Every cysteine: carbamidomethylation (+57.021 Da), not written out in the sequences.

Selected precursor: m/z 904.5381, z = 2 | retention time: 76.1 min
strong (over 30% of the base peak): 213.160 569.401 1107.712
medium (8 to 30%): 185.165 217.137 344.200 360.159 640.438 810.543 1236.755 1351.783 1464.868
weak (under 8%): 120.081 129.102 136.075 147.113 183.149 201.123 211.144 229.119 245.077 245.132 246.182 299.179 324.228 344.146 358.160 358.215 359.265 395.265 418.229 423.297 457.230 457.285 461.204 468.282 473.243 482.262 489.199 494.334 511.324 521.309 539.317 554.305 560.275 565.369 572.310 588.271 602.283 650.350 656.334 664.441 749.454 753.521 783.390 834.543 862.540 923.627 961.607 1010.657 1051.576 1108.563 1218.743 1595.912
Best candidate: VLMLDEPSLGLAPLLVK, confident, 99%
Modified residues: none
Elemental formula: C84H146N18O23S
Calculated mass: 1807.0529 Da
Matched intensity: 85%
Bond coverage: 14 of 16
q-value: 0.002
Peak identities: y1-H2O 129.10, y1 147.11, internal PL-CO 183.15, a2 185.17, internal SL 201.12, internal PL 211.14, b2 213.16, internal LM-CO 217.14, internal LD 229.12, internal DE 245.08, internal LM 245.13, y2 246.18, internal PLL 324.23, b3 344.20, internal LDE 358.16, internal LML 358.22, y3 359.27, internal MLD 360.16, internal LAPL 395.27, internal PLLV 423.30, b4 457.29, internal PSLGL 468.28, internal LMLD 473.24, internal MLDE 489.20, internal PSLGLA 539.32, b5-H2O 554.31, y5 569.40, b5 572.31, y6 640.44, y7 753.52, y8 810.54, y9 923.63, y10 1010.66, y11 1107.71, y12-H2O 1218.74, y12 1236.76, y13 1351.78, y14 1464.87, y15 1595.91

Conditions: The proteins underwent trypsin digestion. Measurements were performed with Orbitrap Exploris 480 as the instrument.